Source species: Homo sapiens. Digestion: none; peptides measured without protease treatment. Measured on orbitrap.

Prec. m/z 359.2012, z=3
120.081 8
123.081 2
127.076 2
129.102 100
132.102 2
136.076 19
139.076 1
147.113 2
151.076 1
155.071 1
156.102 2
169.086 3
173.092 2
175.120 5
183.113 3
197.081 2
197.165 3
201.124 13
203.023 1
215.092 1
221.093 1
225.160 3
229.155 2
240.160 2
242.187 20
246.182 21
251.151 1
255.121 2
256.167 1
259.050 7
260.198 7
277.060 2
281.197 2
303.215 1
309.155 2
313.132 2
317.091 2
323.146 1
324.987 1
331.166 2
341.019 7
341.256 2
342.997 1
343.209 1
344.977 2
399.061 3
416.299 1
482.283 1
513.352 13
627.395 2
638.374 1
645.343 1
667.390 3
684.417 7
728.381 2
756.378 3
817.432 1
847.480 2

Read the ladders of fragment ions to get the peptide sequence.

With m/z 359.2012 and charge 3+, the precursor has a neutral mass of 1074.582 Da.

The y series is read from the C-terminus and starts from water plus a proton (19.018):
y1 175.120: +156.102 = R
y2 303.215: +128.095 = K
y3 416.299: +113.084 = L/I
y4 513.352: +97.053 = P
y5 627.395: +114.043 = N
y6 684.417: +57.022 = G
y7 847.480: +163.063 = Y
Remainder from the last y ion to MH+: 228.11 = a gap that fits D + L/I, or E + V, or M + P (order open)

That gives <gap 228.11>YGNPLKR; these steps do not settle the rest. L is written for L/I.

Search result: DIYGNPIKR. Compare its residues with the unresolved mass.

DI accounts for the 228.11 gap (calc. 228.111).
Peptide mass: 1074.582 Da (calculated).

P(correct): 0.99
Identified fragments: 136.076 is Y immonium; 201.124 is a2; 513.352 is y4; 684.417 is y6; 175.120 is y1; 667.390 is y6-NH3; 627.395 is y5; 847.480 is y7; 416.299 is y3; 303.215 is y2